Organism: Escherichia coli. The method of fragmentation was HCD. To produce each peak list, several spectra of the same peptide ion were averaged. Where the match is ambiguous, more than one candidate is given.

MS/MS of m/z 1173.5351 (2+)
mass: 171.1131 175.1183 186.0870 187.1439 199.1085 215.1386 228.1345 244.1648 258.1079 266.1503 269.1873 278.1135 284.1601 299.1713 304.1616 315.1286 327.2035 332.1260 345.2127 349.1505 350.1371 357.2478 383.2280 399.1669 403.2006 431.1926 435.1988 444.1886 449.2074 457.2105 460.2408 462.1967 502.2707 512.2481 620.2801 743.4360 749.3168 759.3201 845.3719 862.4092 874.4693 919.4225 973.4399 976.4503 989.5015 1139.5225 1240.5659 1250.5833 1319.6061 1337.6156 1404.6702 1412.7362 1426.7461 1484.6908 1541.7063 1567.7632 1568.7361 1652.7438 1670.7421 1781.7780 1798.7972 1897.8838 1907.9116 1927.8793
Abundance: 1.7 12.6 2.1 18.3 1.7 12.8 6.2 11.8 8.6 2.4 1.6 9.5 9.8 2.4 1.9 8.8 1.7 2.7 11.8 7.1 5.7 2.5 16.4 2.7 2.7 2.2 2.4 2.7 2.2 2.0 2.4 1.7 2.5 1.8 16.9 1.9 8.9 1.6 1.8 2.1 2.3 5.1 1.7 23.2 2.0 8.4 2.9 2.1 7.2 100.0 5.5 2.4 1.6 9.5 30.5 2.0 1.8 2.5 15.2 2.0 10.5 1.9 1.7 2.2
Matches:
1. YNAATEEYGNMIDMGILDPTK (prob. 0.90)
Chemical formula: C101H156N24O36S2
Calculated mass: 2345.0555 Da
From protein: Chaperonin GroEL (groEL, P0A6F5)
Taxon: Escherichia coli
Residues whose order the peaks leave open: Y1-N2, A4-E7, Y8-I12, G15-L17, P19-K21
Labelled peaks: 345.2127 y3, 460.2408 y4, 743.4360 y7, 874.4693 y8, 989.5015 y9, 1567.7632 y14, 278.1135 b2, 349.1505 b3, 327.2035 y3-H2O, 332.1260 b3-NH3